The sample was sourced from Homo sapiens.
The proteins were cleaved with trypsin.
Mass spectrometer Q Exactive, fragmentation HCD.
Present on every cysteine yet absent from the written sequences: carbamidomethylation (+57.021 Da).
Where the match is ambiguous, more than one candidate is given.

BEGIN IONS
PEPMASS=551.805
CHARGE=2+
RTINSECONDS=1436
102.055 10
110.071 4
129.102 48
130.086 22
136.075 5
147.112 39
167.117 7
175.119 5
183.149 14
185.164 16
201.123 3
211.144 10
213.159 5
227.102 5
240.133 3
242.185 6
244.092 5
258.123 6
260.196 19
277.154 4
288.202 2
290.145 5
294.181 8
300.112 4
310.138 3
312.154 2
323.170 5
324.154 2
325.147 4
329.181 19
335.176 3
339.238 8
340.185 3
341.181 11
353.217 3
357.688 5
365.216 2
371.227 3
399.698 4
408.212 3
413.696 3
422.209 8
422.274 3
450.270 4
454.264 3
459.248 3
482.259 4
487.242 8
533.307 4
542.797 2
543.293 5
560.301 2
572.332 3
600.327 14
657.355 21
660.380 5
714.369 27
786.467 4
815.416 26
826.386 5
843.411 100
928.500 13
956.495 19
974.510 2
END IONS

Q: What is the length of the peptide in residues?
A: Length: 9 residues.

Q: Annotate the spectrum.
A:
mz,ion
147.112,y1
260.196,y2
786.467,y7
487.242,b4
600.327,b5
714.369,b6
357.688,b6++
843.411,b7
422.209,b7++
956.495,b8
129.102,y1-H2O
130.086,y1-NH3
242.185,y2-H2O
371.227,y3-H2O
300.112,b2-NH3
826.386,b7-NH3
413.696,b7-NH3++
459.248,a4
572.332,a5
815.416,a7
928.500,a8
542.797,prec-H2O++
543.293,prec-NH3++
244.092,int. NE
102.055,E immonium

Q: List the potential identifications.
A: CRGILNEIK [0.99]

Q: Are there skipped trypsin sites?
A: 1 left uncut: after R2.

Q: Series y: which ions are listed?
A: y1, y2 and y7.

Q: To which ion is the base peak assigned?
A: Assignment for m/z 843.411: b7, i.e. the first 7 residues (CRGILNE), charge 1+.